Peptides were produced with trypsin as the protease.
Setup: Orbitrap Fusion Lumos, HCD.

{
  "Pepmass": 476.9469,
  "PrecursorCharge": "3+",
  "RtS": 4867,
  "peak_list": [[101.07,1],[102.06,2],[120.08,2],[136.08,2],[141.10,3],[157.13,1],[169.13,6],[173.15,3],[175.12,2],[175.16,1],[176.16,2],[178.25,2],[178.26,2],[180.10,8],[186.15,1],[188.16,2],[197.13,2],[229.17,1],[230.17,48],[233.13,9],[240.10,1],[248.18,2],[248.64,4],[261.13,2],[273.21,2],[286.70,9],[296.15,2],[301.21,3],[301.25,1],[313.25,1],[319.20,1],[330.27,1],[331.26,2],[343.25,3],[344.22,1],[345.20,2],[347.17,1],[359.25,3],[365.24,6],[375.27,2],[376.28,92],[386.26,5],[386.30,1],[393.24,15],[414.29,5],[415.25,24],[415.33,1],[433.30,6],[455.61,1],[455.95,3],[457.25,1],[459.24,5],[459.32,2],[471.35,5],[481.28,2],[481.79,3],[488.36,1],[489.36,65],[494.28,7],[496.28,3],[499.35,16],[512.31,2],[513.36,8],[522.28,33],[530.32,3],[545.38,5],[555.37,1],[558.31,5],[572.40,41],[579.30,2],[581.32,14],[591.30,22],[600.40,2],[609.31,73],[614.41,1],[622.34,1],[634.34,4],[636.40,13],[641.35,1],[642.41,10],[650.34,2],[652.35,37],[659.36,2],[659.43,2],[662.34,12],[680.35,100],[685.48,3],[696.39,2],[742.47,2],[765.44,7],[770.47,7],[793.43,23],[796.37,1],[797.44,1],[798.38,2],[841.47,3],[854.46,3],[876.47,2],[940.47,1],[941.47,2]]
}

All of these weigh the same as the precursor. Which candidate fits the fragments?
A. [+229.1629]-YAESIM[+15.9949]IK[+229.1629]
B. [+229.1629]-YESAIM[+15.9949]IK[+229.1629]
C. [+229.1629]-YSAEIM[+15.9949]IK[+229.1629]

[+229.1629]-YESAIM[+15.9949]IK[+229.1629], option B.

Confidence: 99%
Fragment matches: 102.06: imm. E, 136.08: imm. Y, 230.17: tag ion, 233.13: int(IM[+15.9949]-CO), 261.13: int(IM[+15.9949]), 359.25: y1-NH3, 365.24: a1, 376.28: y1, 393.24: b1, 455.61: parent-CH4SO^3+, 471.35: y2-H2O, 489.36: y2, 494.28: a2, 522.28: b2, 572.40: y3-CH4SO, 581.32: a3, 591.30: b3-H2O, 609.31: b3, 636.40: y3, 652.35: a4, 662.34: b4-H2O, 680.35: b4, 685.48: y4-CH4SO, 765.44: a5, 793.43: b5, 876.47: b6-CH4SO, 940.47: b6